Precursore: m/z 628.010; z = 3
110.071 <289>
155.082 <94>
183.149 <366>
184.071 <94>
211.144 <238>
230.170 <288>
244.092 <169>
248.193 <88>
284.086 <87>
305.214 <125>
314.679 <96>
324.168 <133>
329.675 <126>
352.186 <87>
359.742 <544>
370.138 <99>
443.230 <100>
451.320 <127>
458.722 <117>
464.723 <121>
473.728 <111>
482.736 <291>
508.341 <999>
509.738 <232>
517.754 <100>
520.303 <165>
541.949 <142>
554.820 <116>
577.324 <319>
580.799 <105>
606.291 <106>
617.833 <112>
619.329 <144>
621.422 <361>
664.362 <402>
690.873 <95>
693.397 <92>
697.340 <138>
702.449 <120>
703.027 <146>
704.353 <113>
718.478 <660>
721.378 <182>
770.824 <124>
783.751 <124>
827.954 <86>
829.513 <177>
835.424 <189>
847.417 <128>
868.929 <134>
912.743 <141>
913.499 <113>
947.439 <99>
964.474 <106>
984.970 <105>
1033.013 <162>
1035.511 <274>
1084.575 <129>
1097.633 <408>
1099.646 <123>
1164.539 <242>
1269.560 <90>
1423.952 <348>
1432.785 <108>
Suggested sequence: (tmtpro)-SQGSGNEAEPLGK(tmtpro), high
Chemical formula: C67[13C]14H134N18[15N]4O28 | Monoisotopic mass: 1881.0089 Da | Matched intensity: 49% | Species: Homo sapiens
Identified fragments: 183.149 = int. PL-CO, 211.144 = int. PL, 244.092 = int. NE, 305.214 = cleaved tag, 359.742 = y4^2, 451.320 = y1, 508.341 = y2, 520.303 = b2, 577.324 = b3, 621.422 = y3, 664.362 = b4, 704.353 = b5-NH3, 718.478 = y4, 721.378 = b5, 829.513 = y5-H2O, 835.424 = b6, 947.439 = b7-NH3, 964.474 = b7, 1035.511 = b8, 1164.539 = b9

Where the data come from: Organism: Homo sapiens. The sample: run type: fraction series; material: spinal cord tissue; extract: high-pH reversed-phase peptide fraction; fraction: 60. Proteins were digested with trypsin. Which instrument and fragmentation? Orbitrap Astral and HCD.